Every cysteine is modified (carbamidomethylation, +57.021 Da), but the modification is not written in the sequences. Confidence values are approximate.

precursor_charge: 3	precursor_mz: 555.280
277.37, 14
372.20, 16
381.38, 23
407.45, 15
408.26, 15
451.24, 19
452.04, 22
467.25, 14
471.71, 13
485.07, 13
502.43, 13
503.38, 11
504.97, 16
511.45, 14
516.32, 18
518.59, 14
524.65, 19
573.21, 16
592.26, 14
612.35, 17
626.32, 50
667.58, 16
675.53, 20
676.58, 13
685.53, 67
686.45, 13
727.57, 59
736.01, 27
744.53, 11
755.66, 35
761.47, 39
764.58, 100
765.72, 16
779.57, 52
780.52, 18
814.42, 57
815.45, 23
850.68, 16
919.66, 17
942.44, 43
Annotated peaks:
  626.32 y5
  727.57 y6
  814.42 y7
  942.44 y9
  471.71 y9(2+)
  685.53 y14(2+)
  736.01 y15(2+)
  764.58 y16(2+)
  779.57 b9
  850.68 b10
  675.53 b15(2+)
  755.66 b16(2+)
  381.38 b9-18(2+)
  780.52 b9+i
  815.45 y7+i
Suggested sequence: K(+8)GTPASATGASTSSHCK(+8)
Chance of being right: 99%
Close rivals: none
Modified residues: a heavy SILAC label on K1 and a heavy SILAC label on K17; Formula: C53[13C]12H110N18[15N]4O26S; Calculated monoisotopic mass: 1662.7966 Da; Bond coverage: 10 of 16; From protein: Treacle protein (Tcof1, O08784); Location: 565-581; Observed mass: 1662.818 Da; Order not shown by the fragments: P4-T8, S13-H15

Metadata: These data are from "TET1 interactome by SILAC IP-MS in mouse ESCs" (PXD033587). Organism of origin: Mus musculus. Sample details: material: embryonic stem cells; silac mix: empty vector IP (light) vs Tet1 FLAG IP (heavy). Digested with trypsin. Fragment spectra were generated by CID and measured on LTQ Orbitrap Velos. Fragments were measured at unit resolution, so match them within 0.5 m/z.